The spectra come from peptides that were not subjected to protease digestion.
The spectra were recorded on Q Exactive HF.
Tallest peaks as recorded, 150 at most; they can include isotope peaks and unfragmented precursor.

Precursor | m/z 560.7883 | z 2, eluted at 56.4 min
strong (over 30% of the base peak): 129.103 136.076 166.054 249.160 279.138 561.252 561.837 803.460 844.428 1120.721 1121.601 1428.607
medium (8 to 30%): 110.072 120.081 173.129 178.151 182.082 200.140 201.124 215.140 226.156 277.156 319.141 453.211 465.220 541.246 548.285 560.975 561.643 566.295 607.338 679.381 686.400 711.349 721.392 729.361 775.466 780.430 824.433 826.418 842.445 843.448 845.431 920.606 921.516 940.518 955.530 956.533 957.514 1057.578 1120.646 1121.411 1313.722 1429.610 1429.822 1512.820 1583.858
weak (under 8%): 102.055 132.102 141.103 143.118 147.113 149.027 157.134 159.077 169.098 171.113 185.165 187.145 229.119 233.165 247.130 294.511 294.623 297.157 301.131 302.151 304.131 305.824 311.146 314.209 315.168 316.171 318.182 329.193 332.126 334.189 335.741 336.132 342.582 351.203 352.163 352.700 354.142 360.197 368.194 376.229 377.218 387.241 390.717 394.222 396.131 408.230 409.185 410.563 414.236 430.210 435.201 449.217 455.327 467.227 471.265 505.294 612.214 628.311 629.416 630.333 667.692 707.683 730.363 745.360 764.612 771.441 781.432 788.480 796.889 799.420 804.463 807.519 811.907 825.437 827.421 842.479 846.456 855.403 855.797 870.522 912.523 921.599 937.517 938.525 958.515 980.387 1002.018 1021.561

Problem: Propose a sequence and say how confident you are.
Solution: YIVDHTIIM(ox)
P(correct): 99%
Also possible: none found

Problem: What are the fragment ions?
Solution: y1-CH4SO = 102.055, immonium H = 110.072, immonium Y = 136.076, y1 = 166.054, y2-CH4SO = 215.140, a2 = 249.160, b2 = 277.156, y2 = 279.138, int(DHT-H2O) = 336.132, int(VDH) = 352.163, int(DHT) = 354.142, b3 = 376.229, int(VDHT) = 453.211, int(DHTI) = 467.227, b5 = 628.311, y5 = 630.333, b6-H2O = 711.349, b6 = 729.361, b6 isotope = 730.363, y6 = 745.360, y7-CH4SO = 780.430, y7-CH4SO isotope = 781.432, b7-H2O = 824.433, b7-H2O isotope = 825.437, y7-H2O = 826.418, y7-H2O isotope = 827.421, b7 = 842.445, b7 isotope = 843.448, y7 = 844.428, y7 isotope = 845.431, b8-H2O = 937.517, b8-H2O isotope = 938.525, b8 = 955.530, b8 isotope = 956.533, y8 = 957.514, y8 isotope = 958.515

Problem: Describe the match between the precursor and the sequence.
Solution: Computed m/z 560.7890, giving -1.2 ppm error.